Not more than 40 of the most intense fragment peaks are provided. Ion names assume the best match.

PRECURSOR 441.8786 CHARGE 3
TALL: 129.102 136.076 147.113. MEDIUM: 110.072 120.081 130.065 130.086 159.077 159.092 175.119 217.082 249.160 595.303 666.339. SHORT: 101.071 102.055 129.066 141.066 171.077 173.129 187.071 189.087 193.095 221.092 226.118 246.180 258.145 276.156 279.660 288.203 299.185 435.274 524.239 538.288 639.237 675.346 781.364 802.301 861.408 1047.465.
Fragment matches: 102.055 imm. E; 110.072 imm. H; 129.102 y1-18; 130.086 y1-17; 136.076 imm. Y; 147.113 y1; 159.077 int GE-28; 187.071 int GE; 193.095 int YG-28; 221.092 int YG; 246.180 y2; 249.160 a2; 524.239 y9^2+; 538.288 y4; 675.346 y5; 861.408 y7; 1047.465 y9
Putative peptide: IYGEDAHEYVK, confident, 99%
PTMs: none
Intensity explained: 59%
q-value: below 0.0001

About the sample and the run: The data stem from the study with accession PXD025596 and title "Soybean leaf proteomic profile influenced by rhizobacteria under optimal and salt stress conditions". Origin (species): Glycine max. Sample conditions: material: leaf; setting: growth chamber, vermiculite; time: 28 days after planting. The proteins had been digested by trypsin. Which instrument? Q Exactive HF.